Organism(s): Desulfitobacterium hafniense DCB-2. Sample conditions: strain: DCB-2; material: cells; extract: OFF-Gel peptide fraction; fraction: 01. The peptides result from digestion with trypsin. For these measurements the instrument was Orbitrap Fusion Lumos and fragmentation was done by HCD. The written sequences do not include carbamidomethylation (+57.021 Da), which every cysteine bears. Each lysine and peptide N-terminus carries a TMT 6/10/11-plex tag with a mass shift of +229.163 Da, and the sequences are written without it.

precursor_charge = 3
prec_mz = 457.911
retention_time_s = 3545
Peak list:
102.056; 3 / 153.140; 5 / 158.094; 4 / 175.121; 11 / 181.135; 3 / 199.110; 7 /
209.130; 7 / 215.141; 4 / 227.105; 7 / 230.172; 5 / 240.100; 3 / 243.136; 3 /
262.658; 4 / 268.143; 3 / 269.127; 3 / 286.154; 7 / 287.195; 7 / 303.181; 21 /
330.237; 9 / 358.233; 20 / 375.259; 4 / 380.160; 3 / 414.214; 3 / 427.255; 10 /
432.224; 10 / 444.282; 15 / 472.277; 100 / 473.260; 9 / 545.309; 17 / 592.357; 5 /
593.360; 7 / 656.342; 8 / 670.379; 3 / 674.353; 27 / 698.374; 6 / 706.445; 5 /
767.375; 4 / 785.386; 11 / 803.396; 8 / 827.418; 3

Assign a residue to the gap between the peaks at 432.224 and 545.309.
The separation is 113.085, consistent with leucine or isoleucine (L/I) at residue mass 113.084.

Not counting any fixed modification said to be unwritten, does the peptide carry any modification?
No, none.

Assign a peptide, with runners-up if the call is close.
GANPEELEQR - confident, 99%

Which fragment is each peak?
175.121 y1+, 303.181 y2+, 432.224 y3+, 545.309 y4+, 674.353 y5+, 803.396 y6+, 287.195 b1+, 358.233 b2+, 472.277 b3+, 698.374 b5+, 827.418 b6+, 158.094 y1-NH3+, 286.154 y2-NH3+, 414.214 y3-H2O+, 656.342 y5-H2O+, 785.386 y6-H2O+, 330.237 a2+, 444.282 a3+, 670.379 a5+, 199.110 PE-CO internal, 215.141 EL-CO internal, 227.105 PE internal, 243.136 EL internal, 102.056 Imm-E, 230.172 tag ion

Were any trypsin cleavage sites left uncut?
It has none.